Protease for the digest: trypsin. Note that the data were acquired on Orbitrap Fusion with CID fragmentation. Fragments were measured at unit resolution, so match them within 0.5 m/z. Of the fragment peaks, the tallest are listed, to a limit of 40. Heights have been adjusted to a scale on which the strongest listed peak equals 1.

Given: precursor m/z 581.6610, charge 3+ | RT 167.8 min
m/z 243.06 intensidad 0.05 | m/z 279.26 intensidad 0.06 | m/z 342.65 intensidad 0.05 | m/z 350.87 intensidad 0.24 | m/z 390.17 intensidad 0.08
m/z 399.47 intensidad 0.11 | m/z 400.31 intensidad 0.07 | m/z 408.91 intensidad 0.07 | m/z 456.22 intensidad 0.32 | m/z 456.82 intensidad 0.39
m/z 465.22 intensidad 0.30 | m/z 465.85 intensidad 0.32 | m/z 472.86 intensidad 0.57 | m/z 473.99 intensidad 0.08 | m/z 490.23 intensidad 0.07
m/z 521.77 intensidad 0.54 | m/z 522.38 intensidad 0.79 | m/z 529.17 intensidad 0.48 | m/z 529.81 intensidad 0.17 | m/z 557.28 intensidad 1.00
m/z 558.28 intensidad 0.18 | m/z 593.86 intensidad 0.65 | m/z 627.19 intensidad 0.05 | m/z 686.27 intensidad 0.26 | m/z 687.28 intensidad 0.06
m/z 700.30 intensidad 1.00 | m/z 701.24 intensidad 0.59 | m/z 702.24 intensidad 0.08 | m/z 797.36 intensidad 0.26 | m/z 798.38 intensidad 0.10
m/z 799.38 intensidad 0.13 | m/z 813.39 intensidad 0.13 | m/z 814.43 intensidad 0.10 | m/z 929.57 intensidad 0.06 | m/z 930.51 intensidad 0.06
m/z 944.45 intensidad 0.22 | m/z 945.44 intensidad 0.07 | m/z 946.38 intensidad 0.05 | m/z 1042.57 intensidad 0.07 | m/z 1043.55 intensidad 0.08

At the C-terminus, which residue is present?
R = arginine.

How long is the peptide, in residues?
It has 13 residues.

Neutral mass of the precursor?
The calculation (m/z − 1.00728) × 3 returns 1741.961 Da.

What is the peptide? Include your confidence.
{"[TMT6plex]-M[Oxidation]LPPLFLEPGDLR": "85%", "[TMT6plex]-MLP[Oxidation]PLFLEPGDLR": "5%", "[TMT6plex]-MLPP[Oxidation]LFLEPGDLR": "5%"}
These differ only in where the modification sits.

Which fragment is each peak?
y5^2: 279.26
b4^2: 342.65
b6^2: 472.86
b2: 490.23
b7^2: 529.17
y5: 557.28
y5 isotope: 558.28
b8^2: 593.86
y11^2: 627.19
y6: 686.27
y6 isotope: 687.28
b5: 797.36
b5 isotope: 798.38
y7: 799.38
b6: 944.45
b6 isotope: 945.44
y9-NH3: 1042.57

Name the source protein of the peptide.
Cytochrome c oxidase subunit 2 (MT-CO2, P00403), residues 122 to 134.

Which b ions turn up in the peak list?
b2, b4, b5, b6, b7 and b8.